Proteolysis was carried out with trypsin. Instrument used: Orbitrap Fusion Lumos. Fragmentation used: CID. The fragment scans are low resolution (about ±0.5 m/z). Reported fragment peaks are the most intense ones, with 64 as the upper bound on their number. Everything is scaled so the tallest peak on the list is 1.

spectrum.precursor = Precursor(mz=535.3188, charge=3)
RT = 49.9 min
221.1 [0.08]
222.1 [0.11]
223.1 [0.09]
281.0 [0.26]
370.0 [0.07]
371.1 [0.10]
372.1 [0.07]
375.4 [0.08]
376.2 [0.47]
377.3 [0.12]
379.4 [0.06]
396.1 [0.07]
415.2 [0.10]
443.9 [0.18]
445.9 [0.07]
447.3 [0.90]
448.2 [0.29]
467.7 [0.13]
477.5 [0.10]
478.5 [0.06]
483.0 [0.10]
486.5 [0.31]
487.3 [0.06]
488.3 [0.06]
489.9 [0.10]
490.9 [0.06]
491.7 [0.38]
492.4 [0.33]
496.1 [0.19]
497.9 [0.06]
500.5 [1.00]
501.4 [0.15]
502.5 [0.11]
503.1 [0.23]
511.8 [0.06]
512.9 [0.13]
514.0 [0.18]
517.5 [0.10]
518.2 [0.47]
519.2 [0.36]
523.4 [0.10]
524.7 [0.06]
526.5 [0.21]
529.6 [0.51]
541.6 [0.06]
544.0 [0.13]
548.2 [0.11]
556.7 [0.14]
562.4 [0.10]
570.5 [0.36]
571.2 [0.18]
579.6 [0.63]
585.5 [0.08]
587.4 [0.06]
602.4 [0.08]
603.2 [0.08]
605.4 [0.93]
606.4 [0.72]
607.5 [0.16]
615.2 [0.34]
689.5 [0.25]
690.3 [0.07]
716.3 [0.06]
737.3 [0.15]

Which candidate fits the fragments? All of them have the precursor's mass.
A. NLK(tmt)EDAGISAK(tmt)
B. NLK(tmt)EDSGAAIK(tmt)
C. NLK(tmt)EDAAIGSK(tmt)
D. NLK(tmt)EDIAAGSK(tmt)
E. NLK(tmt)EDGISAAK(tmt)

E, that is, NLK(tmt)EDGISAAK(tmt).

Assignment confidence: firm, 99%
Assignments: 376.2 = y_1, 377.3 = y_1 isotope, 415.2 = b_5^2+, 443.9 = b_6^2+, 445.9 = y_7^2+, 447.3 = y_2, 448.2 = y_2 isotope, 500.5 = b_7^2+, 518.2 = y_3, 529.6 = precursor-H2O^3+, 544.0 = b_8^2+, 579.6 = b_9^2+, 585.5 = b_3, 587.4 = y_4-H2O, 605.4 = y_4, 615.2 = b_10^2+